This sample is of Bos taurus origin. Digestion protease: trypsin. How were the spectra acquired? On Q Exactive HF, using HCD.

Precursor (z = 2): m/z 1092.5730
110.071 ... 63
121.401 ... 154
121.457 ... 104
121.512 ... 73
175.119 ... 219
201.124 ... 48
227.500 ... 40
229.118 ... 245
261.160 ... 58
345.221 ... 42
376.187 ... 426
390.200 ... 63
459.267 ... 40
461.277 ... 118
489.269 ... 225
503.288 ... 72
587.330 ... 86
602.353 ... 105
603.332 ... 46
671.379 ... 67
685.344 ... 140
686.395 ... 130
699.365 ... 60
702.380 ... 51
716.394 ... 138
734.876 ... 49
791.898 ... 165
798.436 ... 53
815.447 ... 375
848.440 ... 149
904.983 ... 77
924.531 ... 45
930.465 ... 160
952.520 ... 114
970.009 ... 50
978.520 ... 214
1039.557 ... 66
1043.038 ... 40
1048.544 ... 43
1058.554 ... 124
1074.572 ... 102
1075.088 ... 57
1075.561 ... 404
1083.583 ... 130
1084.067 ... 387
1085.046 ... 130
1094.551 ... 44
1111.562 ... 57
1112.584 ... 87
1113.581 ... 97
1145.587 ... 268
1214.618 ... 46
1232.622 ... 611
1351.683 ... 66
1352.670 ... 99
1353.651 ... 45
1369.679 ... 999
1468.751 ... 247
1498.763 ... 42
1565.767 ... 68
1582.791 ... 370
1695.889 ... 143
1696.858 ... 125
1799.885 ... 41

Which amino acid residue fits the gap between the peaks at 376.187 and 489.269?
Difference 113.082, in line with leucine or isoleucine (L/I) (residue mass 113.084).

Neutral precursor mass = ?
Taking the proton mass 1.00728 off the m/z and then multiplying by 2 gives 2183.131 Da.

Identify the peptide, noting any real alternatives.
VEFLLNVHSSKDEVQNAVR
P(correct): 0.99

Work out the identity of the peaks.
110.071 -> imm(H); 175.119 -> y1; 201.124 -> a2; 229.118 -> b2; 261.160 -> internal FL; 345.221 -> y3; 376.187 -> b3; 390.200 -> internal EFL; 459.267 -> y4; 461.277 -> a4; 489.269 -> b4; 503.288 -> internal EFLL; 587.330 -> y5; 602.353 -> b5; 685.344 -> y12²⁺; 686.395 -> y6; 699.365 -> b6-NH3; 716.394 -> b6; 734.876 -> y13²⁺; 791.898 -> y14²⁺; 798.436 -> b7-NH3; 848.440 -> y15²⁺; 904.983 -> y16²⁺; 924.531 -> a8; 930.465 -> y8; 952.520 -> b8; 970.009 -> y17-NH3²⁺; 978.520 -> y17²⁺; 1039.557 -> b9; 1043.038 -> y18²⁺; 1058.554 -> y9; 1084.067 -> precursor-NH3²⁺; 1145.587 -> y10; 1214.618 -> y11-H2O; 1232.622 -> y11; 1352.670 -> b12-NH3; 1369.679 -> y12; 1468.751 -> y13; 1498.763 -> b13; 1565.767 -> y14-NH3; 1582.791 -> y14; 1695.889 -> y15

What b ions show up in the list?
b2, b3, b4, b5, b6, b8, b9 and b13.